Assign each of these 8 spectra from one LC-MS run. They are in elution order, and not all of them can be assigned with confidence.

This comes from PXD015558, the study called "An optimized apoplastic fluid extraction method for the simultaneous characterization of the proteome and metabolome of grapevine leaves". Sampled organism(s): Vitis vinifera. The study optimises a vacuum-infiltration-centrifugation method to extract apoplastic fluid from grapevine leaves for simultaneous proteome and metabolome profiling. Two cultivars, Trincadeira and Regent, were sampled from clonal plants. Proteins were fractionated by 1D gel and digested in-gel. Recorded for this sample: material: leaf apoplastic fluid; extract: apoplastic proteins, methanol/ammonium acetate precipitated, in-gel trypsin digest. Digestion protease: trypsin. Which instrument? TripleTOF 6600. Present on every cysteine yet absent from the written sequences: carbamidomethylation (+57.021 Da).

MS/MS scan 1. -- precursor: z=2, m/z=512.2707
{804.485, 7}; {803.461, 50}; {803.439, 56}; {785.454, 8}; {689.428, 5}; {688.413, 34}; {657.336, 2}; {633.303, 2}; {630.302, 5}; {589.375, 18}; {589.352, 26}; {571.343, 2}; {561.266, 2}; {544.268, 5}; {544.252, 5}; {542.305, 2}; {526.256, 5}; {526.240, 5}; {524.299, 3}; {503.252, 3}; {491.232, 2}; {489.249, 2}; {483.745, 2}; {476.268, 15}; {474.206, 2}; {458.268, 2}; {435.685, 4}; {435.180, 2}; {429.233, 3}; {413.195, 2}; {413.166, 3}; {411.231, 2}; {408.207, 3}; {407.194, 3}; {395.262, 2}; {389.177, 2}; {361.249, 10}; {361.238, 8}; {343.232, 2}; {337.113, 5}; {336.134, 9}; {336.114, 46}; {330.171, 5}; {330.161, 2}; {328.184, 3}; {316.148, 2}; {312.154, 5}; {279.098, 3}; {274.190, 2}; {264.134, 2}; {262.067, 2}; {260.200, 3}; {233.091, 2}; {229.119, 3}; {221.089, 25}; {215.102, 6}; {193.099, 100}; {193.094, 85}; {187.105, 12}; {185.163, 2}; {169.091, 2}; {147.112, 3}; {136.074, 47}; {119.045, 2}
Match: GYDVIDTIK
Certainty: 0.99
Modified residues: none; Molecular formula: C46H74N10O16
Peak assignments:
{804.485, 7} [unassigned]; {803.461, 50} [y7]; {803.439, 56} [unassigned]; {785.454, 8} [y7-H2O]; {689.428, 5} [y6 isotope]; {688.413, 34} [y6]; {657.336, 2} [unassigned]; {633.303, 2} [unassigned]; {630.302, 5} [unassigned]; {589.375, 18} [unassigned]; {589.352, 26} [y5]; {571.343, 2} [y5-H2O]; {561.266, 2} [unassigned]; {544.268, 5} [unassigned]; {544.252, 5} [unassigned]; {542.305, 2} [unassigned]; {526.256, 5} [unassigned]; {526.240, 5} [unassigned]; {524.299, 3} [unassigned]; {503.252, 3} [p-H2O++]; {491.232, 2} [unassigned]; {489.249, 2} [unassigned]; {483.745, 2} [y8++]; {476.268, 15} [y4]; {474.206, 2} [unassigned]; {458.268, 2} [y4-H2O]; {435.685, 4} [unassigned]; {435.180, 2} [b4]; {429.233, 3} [int(VIDT)]; {413.195, 2} [unassigned]; {413.166, 3} [unassigned]; {411.231, 2} [unassigned]; {408.207, 3} [unassigned]; {407.194, 3} [a4]; {395.262, 2} [unassigned]; {389.177, 2} [unassigned]; {361.249, 10} [y3]; {361.238, 8} [unassigned]; {343.232, 2} [y3-H2O]; {337.113, 5} [b3 isotope]; {336.134, 9} [unassigned]; {336.114, 46} [b3]; {330.171, 5} [unassigned]; {330.161, 2} [int(IDT)]; {328.184, 3} [int(DVI)]; {316.148, 2} [unassigned]; {312.154, 5} [int(IDT-H2O)]; {279.098, 3} [int(YD)]; {274.190, 2} [unassigned]; {264.134, 2} [unassigned]; {262.067, 2} [unassigned]; {260.200, 3} [y2]; {233.091, 2} [unassigned]; {229.119, 3} [int(ID)]; {221.089, 25} [b2]; {215.102, 6} [int(DV)]; {193.099, 100} [a2]; {193.094, 85} [unassigned]; {187.105, 12} [int(DV-CO)]; {185.163, 2} [unassigned]; {169.091, 2} [unassigned]; {147.112, 3} [y1]; {136.074, 47} [immonium Y]; {119.045, 2} [unassigned]

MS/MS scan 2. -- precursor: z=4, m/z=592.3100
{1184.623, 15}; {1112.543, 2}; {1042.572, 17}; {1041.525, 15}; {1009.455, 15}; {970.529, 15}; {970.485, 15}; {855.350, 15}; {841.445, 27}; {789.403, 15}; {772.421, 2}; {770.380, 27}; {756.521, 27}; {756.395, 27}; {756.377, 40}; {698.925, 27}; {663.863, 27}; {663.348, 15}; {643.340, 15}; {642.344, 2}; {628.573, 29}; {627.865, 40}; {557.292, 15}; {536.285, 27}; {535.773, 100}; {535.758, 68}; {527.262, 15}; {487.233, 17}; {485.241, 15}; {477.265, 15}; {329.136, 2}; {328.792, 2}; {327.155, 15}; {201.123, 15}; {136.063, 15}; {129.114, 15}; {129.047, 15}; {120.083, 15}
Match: SIFHSALVDAAALPTTDGRNPGR
Certainty: 0.90
Modified residues: none; Molecular formula: C102H164N32O33
Peak assignments:
{1184.623, 15} [unassigned]; {1112.543, 2} [b11]; {1042.572, 17} [unassigned]; {1041.525, 15} [b10]; {1009.455, 15} [unassigned]; {970.529, 15} [unassigned]; {970.485, 15} [b9]; {855.350, 15} [unassigned]; {841.445, 27} [unassigned]; {789.403, 15} [b16-H2O++]; {772.421, 2} [unassigned]; {770.380, 27} [unassigned]; {756.521, 27} [unassigned]; {756.395, 27} [b7]; {756.377, 40} [y15++]; {698.925, 27} [unassigned]; {663.863, 27} [unassigned]; {663.348, 15} [y13++]; {643.340, 15} [b6]; {642.344, 2} [unassigned]; {628.573, 29} [unassigned]; {627.865, 40} [unassigned]; {557.292, 15} [unassigned]; {536.285, 27} [unassigned]; {535.773, 100} [y10++]; {535.758, 68} [unassigned]; {527.262, 15} [y10-NH3++]; {487.233, 17} [y9++]; {485.241, 15} [b4]; {477.265, 15} [unassigned]; {329.136, 2} [unassigned]; {328.792, 2} [unassigned]; {327.155, 15} [unassigned]; {201.123, 15} [b2]; {136.063, 15} [unassigned]; {129.114, 15} [immonium R]; {129.047, 15} [unassigned]; {120.083, 15} [immonium F]

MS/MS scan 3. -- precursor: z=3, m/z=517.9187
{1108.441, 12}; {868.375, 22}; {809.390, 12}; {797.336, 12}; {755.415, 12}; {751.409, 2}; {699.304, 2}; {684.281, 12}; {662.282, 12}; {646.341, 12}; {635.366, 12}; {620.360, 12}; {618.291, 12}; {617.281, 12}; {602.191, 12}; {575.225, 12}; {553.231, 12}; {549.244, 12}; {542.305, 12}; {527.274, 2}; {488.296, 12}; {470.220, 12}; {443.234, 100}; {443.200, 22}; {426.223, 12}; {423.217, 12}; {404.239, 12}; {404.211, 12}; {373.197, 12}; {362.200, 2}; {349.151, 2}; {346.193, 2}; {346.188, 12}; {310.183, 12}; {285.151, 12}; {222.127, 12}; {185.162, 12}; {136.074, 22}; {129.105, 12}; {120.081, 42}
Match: CSYTVWAAAVPGGGR
Certainty: 0.90
Modified residues: only the fixed ones; Molecular formula: C68H102N20O20S
Peak assignments:
{1108.441, 12} [unassigned]; {868.375, 22} [b7]; {809.390, 12} [unassigned]; {797.336, 12} [b6]; {755.415, 12} [y9]; {751.409, 2} [unassigned]; {699.304, 2} [unassigned]; {684.281, 12} [unassigned]; {662.282, 12} [unassigned]; {646.341, 12} [unassigned]; {635.366, 12} [unassigned]; {620.360, 12} [unassigned]; {618.291, 12} [unassigned]; {617.281, 12} [unassigned]; {602.191, 12} [unassigned]; {575.225, 12} [unassigned]; {553.231, 12} [unassigned]; {549.244, 12} [unassigned]; {542.305, 12} [y6]; {527.274, 2} [unassigned]; {488.296, 12} [unassigned]; {470.220, 12} [unassigned]; {443.234, 100} [y5]; {443.200, 22} [unassigned]; {426.223, 12} [y5-NH3]; {423.217, 12} [unassigned]; {404.239, 12} [unassigned]; {404.211, 12} [unassigned]; {373.197, 12} [unassigned]; {362.200, 2} [unassigned]; {349.151, 2} [unassigned]; {346.193, 2} [unassigned]; {346.188, 12} [y4]; {310.183, 12} [unassigned]; {285.151, 12} [unassigned]; {222.127, 12} [y5++]; {185.162, 12} [unassigned]; {136.074, 22} [immonium Y]; {129.105, 12} [unassigned]; {120.081, 42} [unassigned]

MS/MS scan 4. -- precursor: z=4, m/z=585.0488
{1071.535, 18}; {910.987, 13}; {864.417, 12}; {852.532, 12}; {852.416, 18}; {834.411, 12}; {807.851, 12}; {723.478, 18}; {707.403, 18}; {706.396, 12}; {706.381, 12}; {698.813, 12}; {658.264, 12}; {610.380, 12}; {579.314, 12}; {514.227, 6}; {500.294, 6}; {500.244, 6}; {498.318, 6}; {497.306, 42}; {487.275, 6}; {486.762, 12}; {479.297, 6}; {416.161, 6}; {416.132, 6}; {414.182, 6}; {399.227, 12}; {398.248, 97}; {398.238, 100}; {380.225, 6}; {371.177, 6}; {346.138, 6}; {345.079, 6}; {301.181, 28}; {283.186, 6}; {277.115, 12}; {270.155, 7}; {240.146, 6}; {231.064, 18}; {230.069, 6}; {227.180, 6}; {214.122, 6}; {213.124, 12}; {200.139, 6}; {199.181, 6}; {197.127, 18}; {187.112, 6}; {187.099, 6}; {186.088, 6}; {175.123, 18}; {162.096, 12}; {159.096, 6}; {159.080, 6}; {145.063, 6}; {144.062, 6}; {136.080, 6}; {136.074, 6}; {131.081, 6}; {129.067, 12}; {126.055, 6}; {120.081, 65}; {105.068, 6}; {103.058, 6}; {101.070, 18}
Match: SAIDHLSQFADDGGAELIVPPGK
Certainty: 0.90
Modified residues: none; Molecular formula: C103H161N27O35
Peak assignments:
{1071.535, 18} [unassigned]; {910.987, 13} [unassigned]; {864.417, 12} [b17++]; {852.532, 12} [y8]; {852.416, 18} [b8]; {834.411, 12} [b8-H2O]; {807.851, 12} [b16++]; {723.478, 18} [y7]; {707.403, 18} [unassigned]; {706.396, 12} [unassigned]; {706.381, 12} [unassigned]; {698.813, 12} [b14-H2O++]; {658.264, 12} [unassigned]; {610.380, 12} [y6]; {579.314, 12} [unassigned]; {514.227, 6} [unassigned]; {500.294, 6} [unassigned]; {500.244, 6} [b9++]; {498.318, 6} [y5 isotope]; {497.306, 42} [y5]; {487.275, 6} [unassigned]; {486.762, 12} [unassigned]; {479.297, 6} [unassigned]; {416.161, 6} [unassigned]; {416.132, 6} [unassigned]; {414.182, 6} [unassigned]; {399.227, 12} [unassigned]; {398.248, 97} [unassigned]; {398.238, 100} [y4]; {380.225, 6} [y4-H2O]; {371.177, 6} [unassigned]; {346.138, 6} [unassigned]; {345.079, 6} [unassigned]; {301.181, 28} [y3]; {283.186, 6} [unassigned]; {277.115, 12} [unassigned]; {270.155, 7} [unassigned]; {240.146, 6} [unassigned]; {231.064, 18} [int(DD)]; {230.069, 6} [unassigned]; {227.180, 6} [unassigned]; {214.122, 6} [unassigned]; {213.124, 12} [unassigned]; {200.139, 6} [unassigned]; {199.181, 6} [unassigned]; {197.127, 18} [int(VP)]; {187.112, 6} [y2-NH3]; {187.099, 6} [unassigned]; {186.088, 6} [int(GGA)]; {175.123, 18} [unassigned]; {162.096, 12} [unassigned]; {159.096, 6} [unassigned]; {159.080, 6} [b2]; {145.063, 6} [unassigned]; {144.062, 6} [unassigned]; {136.080, 6} [unassigned]; {136.074, 6} [unassigned]; {131.081, 6} [a2]; {129.067, 12} [int(GA)]; {126.055, 6} [unassigned]; {120.081, 65} [immonium F]; {105.068, 6} [unassigned]; {103.058, 6} [unassigned]; {101.070, 18} [immonium Q]

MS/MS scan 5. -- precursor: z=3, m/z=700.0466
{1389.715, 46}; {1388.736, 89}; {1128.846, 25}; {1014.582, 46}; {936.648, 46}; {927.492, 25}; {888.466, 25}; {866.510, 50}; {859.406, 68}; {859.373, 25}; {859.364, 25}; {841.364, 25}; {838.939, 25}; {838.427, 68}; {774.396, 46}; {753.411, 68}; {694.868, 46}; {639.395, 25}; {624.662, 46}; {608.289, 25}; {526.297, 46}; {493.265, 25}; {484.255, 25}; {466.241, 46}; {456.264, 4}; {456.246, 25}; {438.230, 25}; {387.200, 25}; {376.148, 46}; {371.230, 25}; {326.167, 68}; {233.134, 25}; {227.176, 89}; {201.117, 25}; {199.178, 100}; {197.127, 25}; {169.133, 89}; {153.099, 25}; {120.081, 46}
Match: ILPVEGTPYDFLNIHEIK
Certainty: 0.90
Modified residues: none; Molecular formula: C99H152N22O28
Peak assignments:
{1389.715, 46} [unassigned]; {1388.736, 89} [y11]; {1128.846, 25} [unassigned]; {1014.582, 46} [unassigned]; {936.648, 46} [unassigned]; {927.492, 25} [y16-H2O++]; {888.466, 25} [unassigned]; {866.510, 50} [y7]; {859.406, 68} [unassigned]; {859.373, 25} [unassigned]; {859.364, 25} [unassigned]; {841.364, 25} [unassigned]; {838.939, 25} [y14++ isotope]; {838.427, 68} [y14++]; {774.396, 46} [unassigned]; {753.411, 68} [y6]; {694.868, 46} [y11++]; {639.395, 25} [y5]; {624.662, 46} [y16+++]; {608.289, 25} [unassigned]; {526.297, 46} [y4]; {493.265, 25} [unassigned]; {484.255, 25} [unassigned]; {466.241, 46} [unassigned]; {456.264, 4} [unassigned]; {456.246, 25} [unassigned]; {438.230, 25} [unassigned]; {387.200, 25} [unassigned]; {376.148, 46} [int(PYD)]; {371.230, 25} [y3-H2O]; {326.167, 68} [int(PVE)]; {233.134, 25} [unassigned]; {227.176, 89} [b2]; {201.117, 25} [unassigned]; {199.178, 100} [a2]; {197.127, 25} [int(PV)]; {169.133, 89} [int(PV-CO)]; {153.099, 25} [unassigned]; {120.081, 46} [immonium F]

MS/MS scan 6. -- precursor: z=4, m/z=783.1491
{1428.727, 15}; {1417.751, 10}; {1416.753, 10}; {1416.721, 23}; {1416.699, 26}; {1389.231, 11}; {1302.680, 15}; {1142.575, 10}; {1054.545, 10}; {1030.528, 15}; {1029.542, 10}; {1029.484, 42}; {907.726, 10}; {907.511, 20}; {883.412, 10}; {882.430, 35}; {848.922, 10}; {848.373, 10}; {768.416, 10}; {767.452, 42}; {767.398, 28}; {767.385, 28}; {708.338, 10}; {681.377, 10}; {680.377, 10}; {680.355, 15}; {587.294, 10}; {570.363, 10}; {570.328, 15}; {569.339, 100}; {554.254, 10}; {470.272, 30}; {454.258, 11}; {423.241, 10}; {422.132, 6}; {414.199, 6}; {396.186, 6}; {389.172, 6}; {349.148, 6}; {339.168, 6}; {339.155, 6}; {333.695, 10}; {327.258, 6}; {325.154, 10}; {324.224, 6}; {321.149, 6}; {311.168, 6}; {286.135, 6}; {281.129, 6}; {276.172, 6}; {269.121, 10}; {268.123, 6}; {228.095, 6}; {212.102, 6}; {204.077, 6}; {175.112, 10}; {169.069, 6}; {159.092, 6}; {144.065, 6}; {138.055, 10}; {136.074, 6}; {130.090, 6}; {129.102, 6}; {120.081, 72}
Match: RVVDVPPGSFTFNPSTGAGTIFDSGTVFTR
Certainty: 0.99
Modified residues: none; Molecular formula: C141H213N37O44
Peak assignments:
{1428.727, 15} [y14]; {1417.751, 10} [unassigned]; {1416.753, 10} [unassigned]; {1416.721, 23} [b13]; {1416.699, 26} [unassigned]; {1389.231, 11} [unassigned]; {1302.680, 15} [b12]; {1142.575, 10} [y10]; {1054.545, 10} [b10]; {1030.528, 15} [unassigned]; {1029.542, 10} [unassigned]; {1029.484, 42} [y9]; {907.726, 10} [unassigned]; {907.511, 20} [b9]; {883.412, 10} [unassigned]; {882.430, 35} [y8]; {848.922, 10} [y17-NH3++]; {848.373, 10} [unassigned]; {768.416, 10} [unassigned]; {767.452, 42} [unassigned]; {767.398, 28} [y7]; {767.385, 28} [unassigned]; {708.338, 10} [unassigned]; {681.377, 10} [unassigned]; {680.377, 10} [y6]; {680.355, 15} [unassigned]; {587.294, 10} [unassigned]; {570.363, 10} [unassigned]; {570.328, 15} [unassigned]; {569.339, 100} [b5]; {554.254, 10} [unassigned]; {470.272, 30} [b4]; {454.258, 11} [b9++]; {423.241, 10} [y3]; {422.132, 6} [unassigned]; {414.199, 6} [int(PSTGA)]; {396.186, 6} [int(FTF)]; {389.172, 6} [unassigned]; {349.148, 6} [unassigned]; {339.168, 6} [int(PPGS)]; {339.155, 6} [unassigned]; {333.695, 10} [b6++]; {327.258, 6} [a3]; {325.154, 10} [unassigned]; {324.224, 6} [unassigned]; {321.149, 6} [unassigned]; {311.168, 6} [unassigned]; {286.135, 6} [int(PST)]; {281.129, 6} [unassigned]; {276.172, 6} [y2]; {269.121, 10} [unassigned]; {268.123, 6} [unassigned]; {228.095, 6} [unassigned]; {212.102, 6} [int(NP)]; {204.077, 6} [unassigned]; {175.112, 10} [unassigned]; {169.069, 6} [unassigned]; {159.092, 6} [unassigned]; {144.065, 6} [unassigned]; {138.055, 10} [unassigned]; {136.074, 6} [unassigned]; {130.090, 6} [unassigned]; {129.102, 6} [unassigned]; {120.081, 72} [b2-NH3++]

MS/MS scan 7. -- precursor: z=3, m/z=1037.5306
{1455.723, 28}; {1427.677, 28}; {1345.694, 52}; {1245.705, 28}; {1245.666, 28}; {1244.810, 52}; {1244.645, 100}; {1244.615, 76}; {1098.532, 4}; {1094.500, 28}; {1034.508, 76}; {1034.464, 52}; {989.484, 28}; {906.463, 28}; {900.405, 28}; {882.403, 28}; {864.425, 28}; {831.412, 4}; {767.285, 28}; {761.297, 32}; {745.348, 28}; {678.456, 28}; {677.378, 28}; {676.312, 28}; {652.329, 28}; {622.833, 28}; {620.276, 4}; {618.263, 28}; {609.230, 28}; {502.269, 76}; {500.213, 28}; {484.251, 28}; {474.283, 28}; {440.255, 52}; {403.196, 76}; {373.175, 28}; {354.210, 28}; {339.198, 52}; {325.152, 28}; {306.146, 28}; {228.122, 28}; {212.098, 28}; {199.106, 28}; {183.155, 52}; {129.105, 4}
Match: YSVADLNYPSFAVPLQTPLGGGGEGSSTVVK
Certainty: 0.60
Peak assignments:
{1455.723, 28} [y16-H2O]; {1427.677, 28} [b13]; {1345.694, 52} [y15]; {1245.705, 28} [unassigned]; {1245.666, 28} [y14 isotope]; {1244.810, 52} [unassigned]; {1244.645, 100} [y14]; {1244.615, 76} [unassigned]; {1098.532, 4} [unassigned]; {1094.500, 28} [unassigned]; {1034.508, 76} [y12]; {1034.464, 52} [unassigned]; {989.484, 28} [unassigned]; {906.463, 28} [unassigned]; {900.405, 28} [unassigned]; {882.403, 28} [unassigned]; {864.425, 28} [unassigned]; {831.412, 4} [unassigned]; {767.285, 28} [unassigned]; {761.297, 32} [unassigned]; {745.348, 28} [b7-H2O]; {678.456, 28} [unassigned]; {677.378, 28} [y7]; {676.312, 28} [unassigned]; {652.329, 28} [unassigned]; {622.833, 28} [y14++]; {620.276, 4} [unassigned]; {618.263, 28} [unassigned]; {609.230, 28} [unassigned]; {502.269, 76} [int(PSFAV)]; {500.213, 28} [unassigned]; {484.251, 28} [unassigned]; {474.283, 28} [unassigned]; {440.255, 52} [int(PLQT)]; {403.196, 76} [b4-H2O]; {373.175, 28} [int(SVAD)]; {354.210, 28} [unassigned]; {339.198, 52} [y7++]; {325.152, 28} [unassigned]; {306.146, 28} [int(SFA)]; {228.122, 28} [unassigned]; {212.098, 28} [unassigned]; {199.106, 28} [unassigned]; {183.155, 52} [unassigned]; {129.105, 4} [y1-H2O]

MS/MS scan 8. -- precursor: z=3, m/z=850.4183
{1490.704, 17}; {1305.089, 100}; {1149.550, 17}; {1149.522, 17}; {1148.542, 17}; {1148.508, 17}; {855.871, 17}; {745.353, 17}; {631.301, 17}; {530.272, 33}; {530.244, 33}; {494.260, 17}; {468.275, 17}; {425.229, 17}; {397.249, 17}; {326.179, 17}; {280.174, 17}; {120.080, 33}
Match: (-17.03)-QTLVSATDFIWGVFQQNTPEER
Certainty: 0.90
Modified residues: cyclisation to pyroglutamate on the N-terminus; Molecular formula: C115H169N29O37
Peak assignments:
{1490.704, 17} [y12]; {1305.089, 100} [unassigned]; {1149.550, 17} [y9 isotope]; {1149.522, 17} [unassigned]; {1148.542, 17} [y9]; {1148.508, 17} [unassigned]; {855.871, 17} [unassigned]; {745.353, 17} [y6]; {631.301, 17} [y5]; {530.272, 33} [unassigned]; {530.244, 33} [y4]; {494.260, 17} [b5-H2O]; {468.275, 17} [unassigned]; {425.229, 17} [b4]; {397.249, 17} [a4]; {326.179, 17} [b3]; {280.174, 17} [unassigned]; {120.080, 33} [immonium F]